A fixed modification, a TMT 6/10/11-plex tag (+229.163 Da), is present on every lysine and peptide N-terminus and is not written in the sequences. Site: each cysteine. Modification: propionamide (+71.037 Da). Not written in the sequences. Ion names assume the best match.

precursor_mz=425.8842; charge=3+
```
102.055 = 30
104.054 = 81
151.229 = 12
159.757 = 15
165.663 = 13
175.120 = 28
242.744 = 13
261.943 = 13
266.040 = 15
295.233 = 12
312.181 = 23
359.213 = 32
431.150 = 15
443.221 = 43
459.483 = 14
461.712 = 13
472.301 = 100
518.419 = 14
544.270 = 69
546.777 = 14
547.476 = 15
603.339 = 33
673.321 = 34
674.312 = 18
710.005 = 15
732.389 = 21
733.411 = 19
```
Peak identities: 102.055 (imm. E); 104.054 (imm. M); 175.120 (y1+); 312.181 (y2+); 359.213 (b1+); 443.221 (y3+); 472.301 (b2+); 544.270 (y4+); 603.339 (b3+); 673.321 (y5+); 732.389 (b4+)
Putative peptide: ELMETMHR
Assignment confidence: 99%
Chemical formula: C50[13C]4H91N14[15N]O16S2 | Theoretical neutral mass: 1274.6314 Da | Mass error: -0.5 ppm | Intensity explained: 68% | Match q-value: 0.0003 | Precursor neutral mass: 1274.631 Da

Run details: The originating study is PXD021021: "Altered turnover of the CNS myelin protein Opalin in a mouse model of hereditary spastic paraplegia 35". The sample comes from Mus musculus. Sample details: material: brain myelin; mixed conditions: wild type and FA2H knockout at 6, 13 and 17 months. enzyme=trypsin. The mass spectrometer was LTQ Orbitrap Velos. Processing: isotope clusters collapsed and converted to charge 1; other peaks left as measured.